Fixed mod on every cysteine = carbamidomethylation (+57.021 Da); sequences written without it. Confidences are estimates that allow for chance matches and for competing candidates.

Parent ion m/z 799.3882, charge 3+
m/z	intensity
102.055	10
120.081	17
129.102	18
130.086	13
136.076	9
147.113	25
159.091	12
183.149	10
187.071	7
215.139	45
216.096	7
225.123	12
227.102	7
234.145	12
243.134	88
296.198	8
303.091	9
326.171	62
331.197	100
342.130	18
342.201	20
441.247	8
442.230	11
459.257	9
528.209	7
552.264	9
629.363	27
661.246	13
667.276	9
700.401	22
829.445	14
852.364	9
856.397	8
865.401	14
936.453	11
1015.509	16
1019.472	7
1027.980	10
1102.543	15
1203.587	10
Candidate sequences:
1. ELVPLDPEN[Deamidated]GQTSGEEAGLQPSK (strong, 90%)
2. ELVPLDPENGQ[Deamidated]TSGEEAGLQPSK (very weak, 5%)
The doubt is over which residue is modified.
Modifications: deamidation on N9
Formula: C101H162N26O41
Calculated monoisotopic mass: 2395.1391 Da
Precursor error: +1.5 ppm
Matched intensity: 84%
Order not fixed by the main ion series: E1-L2, P4-D6, P7-Q11, G14-E15, G18-L19
Labelled peaks (top candidate): 102.06 = a1 | 129.10 = y1-H2O | 130.09 = y1-NH3 | 147.11 = y1 | 187.07 = internal-GE | 215.14 = a2 | 225.12 = b2-H2O | 227.10 = internal-PE | 234.15 = y2 | 243.13 = b2 | 326.17 = internal-PLD | 331.20 = y3 | 342.13 = internal-DPE | 342.20 = b3 | 441.25 = y4-H2O | 442.23 = y4-NH3 | 459.26 = y4 | 552.26 = internal-PLDPE | 629.36 = y6 | 700.40 = y7 | 829.45 = y8 | 856.40 = y17-H2O++ | 865.40 = y17++ | 1015.51 = y10 | 1019.47 = y20-NH3++ | 1027.98 = y20++ | 1102.54 = y11 | 1203.59 = y12

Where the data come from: organism=Homo sapiens. Fragmentation used: HCD.